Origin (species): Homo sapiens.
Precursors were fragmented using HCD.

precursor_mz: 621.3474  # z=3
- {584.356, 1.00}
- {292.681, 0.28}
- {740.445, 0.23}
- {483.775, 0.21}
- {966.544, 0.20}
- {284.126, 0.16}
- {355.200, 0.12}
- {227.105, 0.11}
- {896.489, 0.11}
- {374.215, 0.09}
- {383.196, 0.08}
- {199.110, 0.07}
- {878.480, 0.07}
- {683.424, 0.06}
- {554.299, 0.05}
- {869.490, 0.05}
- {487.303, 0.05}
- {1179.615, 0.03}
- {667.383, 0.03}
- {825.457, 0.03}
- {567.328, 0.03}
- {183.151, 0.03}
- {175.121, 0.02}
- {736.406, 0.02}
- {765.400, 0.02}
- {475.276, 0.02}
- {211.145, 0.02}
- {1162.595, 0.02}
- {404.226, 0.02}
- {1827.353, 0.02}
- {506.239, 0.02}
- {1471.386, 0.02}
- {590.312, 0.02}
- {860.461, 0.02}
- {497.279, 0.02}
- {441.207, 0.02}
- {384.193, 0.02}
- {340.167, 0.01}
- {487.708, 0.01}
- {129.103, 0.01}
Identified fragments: 175.12 y1 | 183.15 internal PL-CO | 199.11 internal PE-CO | 211.15 internal PL | 227.11 internal PE | 284.13 internal PEG | 292.68 y5 2+ | 374.22 y3 | 383.20 internal PEGV | 384.19 internal PSAQ | 441.21 b5 | 483.78 y9 2+ | 487.30 y4 | 554.30 b6 | 567.33 y5-NH3 | 584.36 y5 | 667.38 b7 | 683.42 y6 | 736.41 b8-H2O | 740.45 y7 | 825.46 b9 | 869.49 y8 | 878.48 b10-H2O | 896.49 b10 | 966.54 y9 | 1162.60 b13-NH3 | 1179.62 b13
Proposed sequence: GPSAQLLSAAPEGVPLAQR, 99%
Modifications: none
Molecular formula: C81H136N24O26
Theoretical neutral mass: 1861.0058 Da
Matched intensity: 91%
Bond coverage: 12 of 18
Protein: WD repeat-containing protein 54 (WDR54, Q9H977)
Residues: 39-57
Taxon: Homo sapiens
Observed mass: 1861.020 Da
Order not shown by the fragments: G1-Q5, S8-A9, A17-Q18